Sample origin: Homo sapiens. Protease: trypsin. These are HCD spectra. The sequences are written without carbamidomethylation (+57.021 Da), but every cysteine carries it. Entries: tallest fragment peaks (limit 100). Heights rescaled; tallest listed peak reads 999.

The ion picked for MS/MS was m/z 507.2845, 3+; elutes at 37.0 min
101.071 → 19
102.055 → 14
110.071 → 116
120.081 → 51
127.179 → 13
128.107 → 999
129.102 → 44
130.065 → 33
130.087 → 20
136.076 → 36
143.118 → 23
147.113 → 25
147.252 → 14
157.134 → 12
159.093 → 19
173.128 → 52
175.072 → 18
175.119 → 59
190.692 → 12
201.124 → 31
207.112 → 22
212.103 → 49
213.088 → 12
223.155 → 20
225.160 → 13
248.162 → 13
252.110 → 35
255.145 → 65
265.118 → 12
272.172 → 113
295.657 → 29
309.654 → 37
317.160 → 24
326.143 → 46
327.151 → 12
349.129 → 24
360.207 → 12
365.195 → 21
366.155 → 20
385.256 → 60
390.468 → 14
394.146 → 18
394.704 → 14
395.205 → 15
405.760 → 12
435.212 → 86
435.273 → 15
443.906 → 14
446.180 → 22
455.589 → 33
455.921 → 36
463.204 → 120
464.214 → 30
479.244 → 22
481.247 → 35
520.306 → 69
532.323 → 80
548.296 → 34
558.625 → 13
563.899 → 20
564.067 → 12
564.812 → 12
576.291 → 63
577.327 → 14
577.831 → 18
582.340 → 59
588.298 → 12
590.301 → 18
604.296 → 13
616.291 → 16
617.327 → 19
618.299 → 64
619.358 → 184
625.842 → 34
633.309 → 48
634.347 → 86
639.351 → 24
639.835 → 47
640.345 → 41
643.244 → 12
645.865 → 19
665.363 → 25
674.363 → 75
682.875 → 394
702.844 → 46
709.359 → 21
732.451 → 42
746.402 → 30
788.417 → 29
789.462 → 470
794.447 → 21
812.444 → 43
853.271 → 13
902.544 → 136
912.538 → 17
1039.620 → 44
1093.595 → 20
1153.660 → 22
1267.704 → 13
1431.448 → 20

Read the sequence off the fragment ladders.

The neutral mass is 1518.832 Da for the 3+ precursor at m/z 507.2845.

Series: y; read from: C-terminus; start: water plus a proton (19.018):
y1 175.119: +156.101 = R
y2 272.172: +97.053 = P
y3 385.256: +113.084 = L/I
y4 532.323: +147.067 = F
y5 619.358: +87.035 = S
y6 732.451: +113.093 = L/I
y7 789.462: +57.011 = G
y8 902.544: +113.082 = L/I
y9 1039.620: +137.076 = H
y10 1153.660: +114.040 = N
y11 1267.704: +114.044 = N
Between the last y ion and the whole peptide (MH+): 252.13 = a gap that this step does not resolve

Reading the b ions from the N-terminus, with a proton (1.007) as the start:
b? 481.247: +480.240 = a gap that this step does not resolve
b? 618.299: +137.052 = H
b? 788.417: +170.118 = possibly A + V, or G + L/I

Combined: [gap 252.13]NNHLGLSFLPR. These steps give only the mass of each gap. Each L may be isoleucine.

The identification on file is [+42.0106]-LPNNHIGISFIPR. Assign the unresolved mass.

- [+42.0106]-LP: calculated 252.147, observed 252.13
The whole peptide comes to 1518.831 Da, against 1518.832 measured.

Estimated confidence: very strong, 99%
Fragment matches: a(1) = 128.107, y(7) = 789.462, y(12)^2 = 682.875, y(5) = 619.358, y(8) = 902.544, internal PNNH = 463.204, immonium H = 110.071, y(2) = 272.172, y(11)^2 = 634.347, y(4) = 532.323, y(12)-17^2 = 674.363, y(9)^2 = 520.306, y(2)-17 = 255.145, b(5) = 618.299, internal PNNHI = 576.291, y(3) = 385.256, y(1) = 175.119, internal IS-28 = 173.128, immonium F = 120.081, internal PN = 212.103, internal PNNHIG = 633.309, y(9) = 1039.620, y(6) = 732.451, b(5)^2 = 309.654, y(12)^3 13C = 455.921, b(4) = 481.247, internal NH = 252.110, y(11)-17^2 = 625.842, y(12)^3 = 455.589, internal IS = 201.124, b(4)-17 = 464.214, b(7) = 788.417, y(10) = 1153.660, internal NHI = 365.195, internal NNH = 366.155, y(10)^2 13C = 577.831, a(5) = 590.301, y(10)^2 = 577.327, b(7)^2 = 394.704, a(2) = 225.160, y(11) = 1267.704